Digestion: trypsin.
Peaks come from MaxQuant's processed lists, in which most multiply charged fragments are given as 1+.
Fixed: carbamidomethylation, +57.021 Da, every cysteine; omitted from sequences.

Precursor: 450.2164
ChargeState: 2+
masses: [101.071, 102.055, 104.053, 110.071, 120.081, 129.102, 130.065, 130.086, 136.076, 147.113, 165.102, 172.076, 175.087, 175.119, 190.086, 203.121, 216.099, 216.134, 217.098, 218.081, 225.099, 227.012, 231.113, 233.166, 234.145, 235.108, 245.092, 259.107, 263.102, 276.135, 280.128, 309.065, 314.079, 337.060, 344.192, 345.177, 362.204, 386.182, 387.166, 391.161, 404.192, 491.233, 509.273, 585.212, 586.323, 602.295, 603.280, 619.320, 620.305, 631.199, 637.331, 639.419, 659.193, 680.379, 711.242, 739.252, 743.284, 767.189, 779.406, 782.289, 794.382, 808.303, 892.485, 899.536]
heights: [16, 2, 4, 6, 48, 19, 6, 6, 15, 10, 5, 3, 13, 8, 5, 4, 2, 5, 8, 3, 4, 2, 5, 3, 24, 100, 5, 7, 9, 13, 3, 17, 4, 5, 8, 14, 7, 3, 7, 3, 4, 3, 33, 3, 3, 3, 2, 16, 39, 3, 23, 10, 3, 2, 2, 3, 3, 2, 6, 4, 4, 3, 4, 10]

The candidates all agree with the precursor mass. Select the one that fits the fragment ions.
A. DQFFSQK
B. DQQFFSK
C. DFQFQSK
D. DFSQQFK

The answer is C. In terms of matched b and y ions, the counts are 4 for A, 2 for B, 7 for C and 3 for D.

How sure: secure, 99%
Fragment annotation:
imm(Q): 101.07
imm(F): 120.08
y1-H2O: 129.10
y1-NH3: 130.09
y1: 147.11
internal-QS: 216.10
y2-H2O: 216.13
y2: 234.15
a2: 235.11
b2-H2O: 245.09
b2: 263.10
internal-FQ: 276.14
y3-H2O: 344.19
y3-NH3: 345.18
y3: 362.20
b3: 391.16
internal-QFQ: 404.19
y4: 509.27
y5-H2O: 619.32
y5-NH3: 620.31
y5: 637.33